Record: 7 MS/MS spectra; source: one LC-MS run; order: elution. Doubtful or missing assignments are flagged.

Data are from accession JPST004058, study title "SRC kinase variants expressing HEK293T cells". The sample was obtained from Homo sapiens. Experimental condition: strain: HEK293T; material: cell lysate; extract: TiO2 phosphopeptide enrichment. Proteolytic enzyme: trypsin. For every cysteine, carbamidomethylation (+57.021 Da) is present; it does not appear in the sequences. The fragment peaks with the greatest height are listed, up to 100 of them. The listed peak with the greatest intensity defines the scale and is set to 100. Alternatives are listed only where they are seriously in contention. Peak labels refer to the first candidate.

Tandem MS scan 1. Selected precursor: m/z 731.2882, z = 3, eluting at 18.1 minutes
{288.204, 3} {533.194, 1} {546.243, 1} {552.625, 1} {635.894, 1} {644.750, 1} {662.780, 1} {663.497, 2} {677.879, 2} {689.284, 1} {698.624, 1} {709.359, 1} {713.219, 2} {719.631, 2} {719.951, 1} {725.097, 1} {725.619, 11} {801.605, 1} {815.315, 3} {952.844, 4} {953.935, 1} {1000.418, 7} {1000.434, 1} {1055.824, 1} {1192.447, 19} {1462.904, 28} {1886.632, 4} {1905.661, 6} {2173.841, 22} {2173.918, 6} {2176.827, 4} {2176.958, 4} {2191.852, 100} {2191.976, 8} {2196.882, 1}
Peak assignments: 288.204 -> y2, 1000.418 -> y7, 1192.447 -> b8, 952.844 -> b13(2+), 1886.632 -> b13-H2O, 698.624 -> prec-H3PO4(3+), 725.619 -> prec-NH3(3+), 2191.852 -> prec
Best hit: EYRDY(ph)RNDPY(ph)EQDIR
Confidence: very low, 30%
Alternatives: EY(ph)RDYRNDPY(ph)EQDIR, very low, 30%
Too few site-determining ions to place the modification firmly.

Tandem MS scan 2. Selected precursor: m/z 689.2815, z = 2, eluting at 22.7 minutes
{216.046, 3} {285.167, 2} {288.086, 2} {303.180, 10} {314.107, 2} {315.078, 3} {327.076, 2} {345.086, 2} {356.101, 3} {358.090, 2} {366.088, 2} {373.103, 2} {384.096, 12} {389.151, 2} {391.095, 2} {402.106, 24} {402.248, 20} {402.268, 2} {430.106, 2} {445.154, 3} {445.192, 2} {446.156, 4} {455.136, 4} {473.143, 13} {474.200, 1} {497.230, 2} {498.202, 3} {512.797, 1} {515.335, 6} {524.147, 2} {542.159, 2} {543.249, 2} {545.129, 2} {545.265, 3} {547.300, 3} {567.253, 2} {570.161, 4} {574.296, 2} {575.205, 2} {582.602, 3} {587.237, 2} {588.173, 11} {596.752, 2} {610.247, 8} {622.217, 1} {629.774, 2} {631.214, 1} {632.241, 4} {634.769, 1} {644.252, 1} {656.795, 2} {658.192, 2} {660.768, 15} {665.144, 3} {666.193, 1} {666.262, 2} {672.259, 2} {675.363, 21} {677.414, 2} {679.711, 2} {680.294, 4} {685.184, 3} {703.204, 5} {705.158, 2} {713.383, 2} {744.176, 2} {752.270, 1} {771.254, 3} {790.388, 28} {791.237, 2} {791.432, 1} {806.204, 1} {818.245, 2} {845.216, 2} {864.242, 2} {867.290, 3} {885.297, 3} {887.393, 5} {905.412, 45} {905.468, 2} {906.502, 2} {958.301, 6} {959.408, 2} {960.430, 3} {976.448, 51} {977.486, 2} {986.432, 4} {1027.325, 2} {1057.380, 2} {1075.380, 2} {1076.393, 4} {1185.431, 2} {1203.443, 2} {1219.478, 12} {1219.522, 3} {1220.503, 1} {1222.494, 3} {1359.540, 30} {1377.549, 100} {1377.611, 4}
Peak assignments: 303.180 -> y2, 402.248 -> y3, 515.335 -> y4, 675.363 -> y5, 790.388 -> y6, 905.412 -> y7, 976.448 -> y8, 1219.478 -> y9, 610.247 -> y9(2+), 660.768 -> y10(2+), 402.106 -> b3, 473.143 -> b4, 588.173 -> b5, 703.204 -> b6, 1075.380 -> b9, 1203.443 -> b10, 285.167 -> y2-H2O, 887.393 -> y7-H2O, 384.096 -> b3-H2O, 455.136 -> b4-H2O, 570.161 -> b5-H2O, 685.184 -> b6-H2O, 845.216 -> b7-H2O, 958.301 -> b8-H2O, 1057.380 -> b9-H2O, 1185.431 -> b10-H2O, 1377.549 -> prec, 327.076 -> int. TY(ph)-H2O, 345.086 -> int. TY(ph), 389.151 -> int. DCL, 391.095 -> int. DDC, 545.129 -> int. Y(ph)ADD
Best hit: GTY(ph)ADDCLVQR
Confidence: high, 99%
Formula: C53H85N16O23PS; Explained intensity: 70%; Bonds covered: 10 of 10; From protein: rRNA-processing protein FCF1 homolog (FCF1, Q9Y324)

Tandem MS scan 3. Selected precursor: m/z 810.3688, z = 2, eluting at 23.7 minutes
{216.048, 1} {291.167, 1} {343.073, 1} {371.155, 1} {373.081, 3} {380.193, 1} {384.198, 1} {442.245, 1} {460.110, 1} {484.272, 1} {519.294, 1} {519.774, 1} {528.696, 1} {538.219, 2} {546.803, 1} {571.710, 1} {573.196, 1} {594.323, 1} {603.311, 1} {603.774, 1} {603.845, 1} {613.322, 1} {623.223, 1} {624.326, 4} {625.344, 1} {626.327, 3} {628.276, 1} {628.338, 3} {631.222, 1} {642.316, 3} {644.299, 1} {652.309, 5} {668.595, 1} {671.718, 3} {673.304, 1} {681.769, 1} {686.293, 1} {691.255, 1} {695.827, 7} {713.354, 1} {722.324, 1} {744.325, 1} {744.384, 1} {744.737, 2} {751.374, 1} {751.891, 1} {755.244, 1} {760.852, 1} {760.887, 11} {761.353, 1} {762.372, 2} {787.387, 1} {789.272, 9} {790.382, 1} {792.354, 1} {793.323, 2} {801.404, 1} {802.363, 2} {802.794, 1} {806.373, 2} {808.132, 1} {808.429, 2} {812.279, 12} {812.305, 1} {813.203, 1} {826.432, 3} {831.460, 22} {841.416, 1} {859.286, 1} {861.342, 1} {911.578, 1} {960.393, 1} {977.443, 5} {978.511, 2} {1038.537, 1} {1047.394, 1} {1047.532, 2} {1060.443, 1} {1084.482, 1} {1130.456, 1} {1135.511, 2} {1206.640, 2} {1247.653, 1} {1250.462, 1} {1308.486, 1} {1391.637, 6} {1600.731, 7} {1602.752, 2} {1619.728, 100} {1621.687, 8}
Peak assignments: 291.167 -> y3, 831.460 -> y8, 1047.532 -> y10, 1247.653 -> y12, 624.326 -> y12(2+), 373.081 -> b2, 460.110 -> b3, 573.196 -> b4, 789.272 -> b6, 1619.728 -> prec
Best hit: Y(ph)ESLTDPSKLDSGK
Confidence: fairly high, 90%
Formula: C66H107N16O29P; Explained intensity: 47%; Bonds covered: 5 of 13

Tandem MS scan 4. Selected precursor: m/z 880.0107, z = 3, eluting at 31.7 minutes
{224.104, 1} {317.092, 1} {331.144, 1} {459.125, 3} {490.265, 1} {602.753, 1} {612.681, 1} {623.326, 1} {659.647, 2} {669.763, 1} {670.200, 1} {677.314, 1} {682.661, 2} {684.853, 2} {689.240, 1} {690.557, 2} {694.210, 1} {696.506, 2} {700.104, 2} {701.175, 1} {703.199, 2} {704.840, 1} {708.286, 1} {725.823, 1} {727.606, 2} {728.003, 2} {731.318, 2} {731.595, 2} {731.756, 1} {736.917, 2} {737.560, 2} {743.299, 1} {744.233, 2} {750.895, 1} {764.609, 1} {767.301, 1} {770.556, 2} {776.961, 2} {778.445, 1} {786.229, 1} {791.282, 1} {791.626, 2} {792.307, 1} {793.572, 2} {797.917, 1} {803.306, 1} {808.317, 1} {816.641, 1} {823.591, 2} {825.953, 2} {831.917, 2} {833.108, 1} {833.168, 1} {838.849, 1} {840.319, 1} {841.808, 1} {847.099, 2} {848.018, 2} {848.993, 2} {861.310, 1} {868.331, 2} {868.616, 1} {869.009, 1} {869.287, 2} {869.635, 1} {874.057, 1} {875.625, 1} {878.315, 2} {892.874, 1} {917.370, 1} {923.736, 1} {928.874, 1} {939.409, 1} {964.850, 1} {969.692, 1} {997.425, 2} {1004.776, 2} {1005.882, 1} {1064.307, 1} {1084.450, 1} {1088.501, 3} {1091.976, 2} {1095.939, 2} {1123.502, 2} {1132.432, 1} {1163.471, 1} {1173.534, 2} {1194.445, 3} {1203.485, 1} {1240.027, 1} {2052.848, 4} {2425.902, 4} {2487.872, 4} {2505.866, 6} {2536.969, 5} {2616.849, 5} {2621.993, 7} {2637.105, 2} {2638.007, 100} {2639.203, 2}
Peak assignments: 939.409 -> y9, 838.849 -> y15(2+), 808.317 -> y21(3+), 459.125 -> b3, 791.282 -> b6, 767.301 -> y7-H2O, 731.756 -> b12-NH3(2+), 841.808 -> b14-NH3(2+), 2638.007 -> prec
Best hit: NTY(ph)QGFNGMDRDYGPGSYGGMDR
Confidence: low, 55%

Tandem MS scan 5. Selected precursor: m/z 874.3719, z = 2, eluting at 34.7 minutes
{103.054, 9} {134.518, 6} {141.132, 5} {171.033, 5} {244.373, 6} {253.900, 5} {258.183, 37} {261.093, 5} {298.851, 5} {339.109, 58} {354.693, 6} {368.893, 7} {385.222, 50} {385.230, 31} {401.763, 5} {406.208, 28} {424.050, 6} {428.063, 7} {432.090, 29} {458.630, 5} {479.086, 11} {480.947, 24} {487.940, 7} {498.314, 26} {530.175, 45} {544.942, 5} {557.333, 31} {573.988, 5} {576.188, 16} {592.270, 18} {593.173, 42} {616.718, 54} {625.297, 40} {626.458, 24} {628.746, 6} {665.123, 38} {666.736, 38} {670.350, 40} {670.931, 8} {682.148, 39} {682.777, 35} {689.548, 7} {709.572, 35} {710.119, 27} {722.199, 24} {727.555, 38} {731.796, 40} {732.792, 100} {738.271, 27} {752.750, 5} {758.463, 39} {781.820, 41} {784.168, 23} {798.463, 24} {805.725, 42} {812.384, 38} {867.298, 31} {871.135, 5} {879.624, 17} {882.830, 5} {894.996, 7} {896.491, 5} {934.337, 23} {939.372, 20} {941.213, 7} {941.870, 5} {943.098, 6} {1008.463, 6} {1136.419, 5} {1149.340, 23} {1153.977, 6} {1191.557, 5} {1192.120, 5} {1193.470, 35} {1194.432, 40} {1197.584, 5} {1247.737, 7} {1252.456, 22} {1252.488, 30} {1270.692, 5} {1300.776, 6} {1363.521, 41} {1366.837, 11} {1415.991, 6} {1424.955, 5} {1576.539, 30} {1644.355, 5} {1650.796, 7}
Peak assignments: 406.208 -> y4, 592.270 -> y6, 1363.521 -> y12, 731.796 -> y13(2+), 385.222 -> b3, 498.314 -> b4, 670.350 -> b6, 616.718 -> y11-H2O(2+)
Best hit: WVVIGDENY(ph)GEGSSR
Confidence: fairly high, 90%
Formula: C72H107N20O29P; Explained intensity: 16%; Bonds covered: 6 of 14; From protein: Aconitate hydratase, mitochondrial (ACO2, Q99798)

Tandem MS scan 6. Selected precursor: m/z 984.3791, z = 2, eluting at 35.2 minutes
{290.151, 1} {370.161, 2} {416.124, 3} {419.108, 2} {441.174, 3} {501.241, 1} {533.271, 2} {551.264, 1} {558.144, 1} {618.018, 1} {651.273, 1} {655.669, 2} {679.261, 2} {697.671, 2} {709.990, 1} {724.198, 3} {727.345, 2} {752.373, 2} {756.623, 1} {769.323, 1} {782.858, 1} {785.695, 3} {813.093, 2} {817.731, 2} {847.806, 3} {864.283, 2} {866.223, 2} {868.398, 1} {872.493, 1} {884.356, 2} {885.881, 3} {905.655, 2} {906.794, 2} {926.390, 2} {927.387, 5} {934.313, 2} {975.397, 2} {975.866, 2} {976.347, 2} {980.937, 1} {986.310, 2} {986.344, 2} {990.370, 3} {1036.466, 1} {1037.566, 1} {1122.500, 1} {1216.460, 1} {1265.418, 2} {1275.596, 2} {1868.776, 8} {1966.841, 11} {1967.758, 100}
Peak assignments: 1122.500 -> y10, 419.108 -> b4, 679.261 -> b6, 975.866 -> prec-NH3(2+), 1967.758 -> prec
Best hit: HS(ph)GGFLS(ph)SPADFSQENK
Confidence: low, 40%
Alternatives: HS(ph)GGFLSS(ph)PADFSQENK, very low, 15%; HS(ph)GGFLSSPADFS(ph)QENK, very low, 5%
Too few site-determining ions to place the modification firmly.

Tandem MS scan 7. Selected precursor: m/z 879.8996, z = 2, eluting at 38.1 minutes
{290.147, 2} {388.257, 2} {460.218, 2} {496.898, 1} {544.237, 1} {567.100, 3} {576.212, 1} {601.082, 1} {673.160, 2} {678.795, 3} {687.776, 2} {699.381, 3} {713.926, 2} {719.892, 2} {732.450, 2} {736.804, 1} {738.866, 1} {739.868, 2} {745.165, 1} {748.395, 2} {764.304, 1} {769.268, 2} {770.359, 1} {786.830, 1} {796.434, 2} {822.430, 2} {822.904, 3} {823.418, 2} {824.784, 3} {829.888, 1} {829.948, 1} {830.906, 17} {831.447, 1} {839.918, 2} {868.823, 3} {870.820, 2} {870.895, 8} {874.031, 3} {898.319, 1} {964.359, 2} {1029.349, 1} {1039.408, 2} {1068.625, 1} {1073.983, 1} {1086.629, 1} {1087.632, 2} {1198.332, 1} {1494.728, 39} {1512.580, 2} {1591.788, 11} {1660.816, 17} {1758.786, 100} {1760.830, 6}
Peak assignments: 732.450 -> y6, 1086.629 -> y9, 1494.728 -> y13, 1591.788 -> y14, 673.160 -> b6, 898.319 -> b8, 1068.625 -> y9-H2O, 738.866 -> y13-H2O(2+), 830.906 -> prec-H3PO4(2+), 870.895 -> prec-H2O(2+), 1758.786 -> prec
Best hit: S(ph)PGPSS(ph)PKEPLLFSR
Confidence: medium, 80%
Alternatives: S(ph)PGPS(ph)SPKEPLLFSR, very low, 10%
Too few site-determining ions to place the modification firmly.
From protein: LIM domain kinase 2 (LIMK2, P53671)